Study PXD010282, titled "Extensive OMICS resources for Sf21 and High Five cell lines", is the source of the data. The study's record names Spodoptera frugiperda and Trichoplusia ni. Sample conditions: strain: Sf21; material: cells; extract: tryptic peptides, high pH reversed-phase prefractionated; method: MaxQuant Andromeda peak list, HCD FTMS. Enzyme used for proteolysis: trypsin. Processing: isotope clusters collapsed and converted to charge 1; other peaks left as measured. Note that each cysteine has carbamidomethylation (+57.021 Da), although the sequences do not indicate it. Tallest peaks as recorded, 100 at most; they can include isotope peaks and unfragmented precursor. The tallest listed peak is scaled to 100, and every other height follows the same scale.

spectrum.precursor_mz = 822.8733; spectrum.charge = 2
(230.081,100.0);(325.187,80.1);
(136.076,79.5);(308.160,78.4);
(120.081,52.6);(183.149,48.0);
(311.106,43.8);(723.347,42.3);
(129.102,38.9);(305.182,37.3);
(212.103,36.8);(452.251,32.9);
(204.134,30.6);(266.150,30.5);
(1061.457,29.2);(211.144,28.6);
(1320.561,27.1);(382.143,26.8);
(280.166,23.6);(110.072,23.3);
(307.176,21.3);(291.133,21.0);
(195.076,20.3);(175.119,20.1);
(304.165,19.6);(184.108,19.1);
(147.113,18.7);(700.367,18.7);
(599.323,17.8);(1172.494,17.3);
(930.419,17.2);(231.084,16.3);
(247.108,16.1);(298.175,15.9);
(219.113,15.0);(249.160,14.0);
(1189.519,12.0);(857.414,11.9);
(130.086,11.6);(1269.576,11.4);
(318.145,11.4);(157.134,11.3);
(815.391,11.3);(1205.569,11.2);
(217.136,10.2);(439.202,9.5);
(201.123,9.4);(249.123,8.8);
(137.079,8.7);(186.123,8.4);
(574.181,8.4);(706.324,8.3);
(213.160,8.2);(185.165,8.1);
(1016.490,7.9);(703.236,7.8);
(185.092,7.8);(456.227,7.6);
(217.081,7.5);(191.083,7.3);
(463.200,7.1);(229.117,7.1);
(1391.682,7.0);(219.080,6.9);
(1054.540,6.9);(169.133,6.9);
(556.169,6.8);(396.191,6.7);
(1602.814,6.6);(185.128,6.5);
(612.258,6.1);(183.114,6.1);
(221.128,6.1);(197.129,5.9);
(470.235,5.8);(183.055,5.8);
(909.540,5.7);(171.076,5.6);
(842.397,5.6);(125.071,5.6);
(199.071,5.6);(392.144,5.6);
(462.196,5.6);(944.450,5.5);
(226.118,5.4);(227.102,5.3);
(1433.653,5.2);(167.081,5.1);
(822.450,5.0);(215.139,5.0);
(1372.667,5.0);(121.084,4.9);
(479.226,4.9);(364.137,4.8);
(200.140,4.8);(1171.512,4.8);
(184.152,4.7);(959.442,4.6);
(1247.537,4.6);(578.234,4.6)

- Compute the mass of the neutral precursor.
  Taking the proton mass 1.00728 off the m/z and then multiplying by 2 gives 1643.732 Da.

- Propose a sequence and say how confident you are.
  NPIMQMDDTFFTGK
Confidence in the match: very strong
Not ruled out: none close

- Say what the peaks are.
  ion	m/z
y1	147.113
y2	204.134
y3	305.182
y4	452.251
y5	599.323
y6	700.367
y7	815.391
y8	930.419
y9	1061.457
y10	1189.519
y11	1320.561
y12	1433.653
b2	212.103
b3	325.187
b4	456.227
y1-H2O	129.102
y1-NH3	130.086
y2-H2O	186.123
y10-H2O	1171.512
y10-NH3	1172.494
b2-NH3	195.076
b3-H2O	307.176
b3-NH3	308.160
b4-NH3	439.202
a2	184.108
TFF internal	396.191
imm(F)	120.081
imm(F) iso1	121.084

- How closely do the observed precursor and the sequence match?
  Compared with the calculated m/z (822.8735), the error amounts to -0.2 ppm.